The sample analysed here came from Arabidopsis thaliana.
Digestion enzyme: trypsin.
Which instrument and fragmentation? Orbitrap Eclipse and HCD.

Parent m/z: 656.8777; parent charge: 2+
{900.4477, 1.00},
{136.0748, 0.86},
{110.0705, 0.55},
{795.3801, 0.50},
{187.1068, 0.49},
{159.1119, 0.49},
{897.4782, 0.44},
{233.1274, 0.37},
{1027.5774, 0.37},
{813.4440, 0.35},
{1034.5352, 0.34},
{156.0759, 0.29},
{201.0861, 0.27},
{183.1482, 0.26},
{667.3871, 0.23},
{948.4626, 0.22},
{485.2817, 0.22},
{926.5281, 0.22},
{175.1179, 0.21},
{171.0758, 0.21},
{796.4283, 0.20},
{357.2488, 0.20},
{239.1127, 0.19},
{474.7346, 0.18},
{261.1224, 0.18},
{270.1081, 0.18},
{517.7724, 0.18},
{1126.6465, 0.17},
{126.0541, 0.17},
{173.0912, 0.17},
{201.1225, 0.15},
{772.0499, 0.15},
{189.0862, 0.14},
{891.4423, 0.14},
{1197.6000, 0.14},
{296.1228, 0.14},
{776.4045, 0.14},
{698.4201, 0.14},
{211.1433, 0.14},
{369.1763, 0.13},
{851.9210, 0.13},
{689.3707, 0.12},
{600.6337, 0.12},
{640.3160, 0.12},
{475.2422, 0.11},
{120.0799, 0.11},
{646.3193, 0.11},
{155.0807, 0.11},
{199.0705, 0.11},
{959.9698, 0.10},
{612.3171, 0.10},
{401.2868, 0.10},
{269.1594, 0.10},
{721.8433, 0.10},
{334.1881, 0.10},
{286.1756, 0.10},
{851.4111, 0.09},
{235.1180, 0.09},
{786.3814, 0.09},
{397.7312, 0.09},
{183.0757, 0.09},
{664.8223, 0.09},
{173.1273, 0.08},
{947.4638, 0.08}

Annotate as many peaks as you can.
a2: 159.1119
b2: 187.1068
b3: 286.1756
y3: 357.2488
y6: 698.4201
y7: 813.4440
y8: 926.5281
y9: 1027.5774
y10: 1126.6465

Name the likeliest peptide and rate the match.
- SVVTLDLNNPLK, 0.99
Looks chimeric with: ESPYLTHPIFNMYHTEHELLR [z=4] - y1 175.1179, y3 401.2868, y5 667.3871, y6 796.4283, y7 897.4782, y8 1034.5352, y9 1197.6000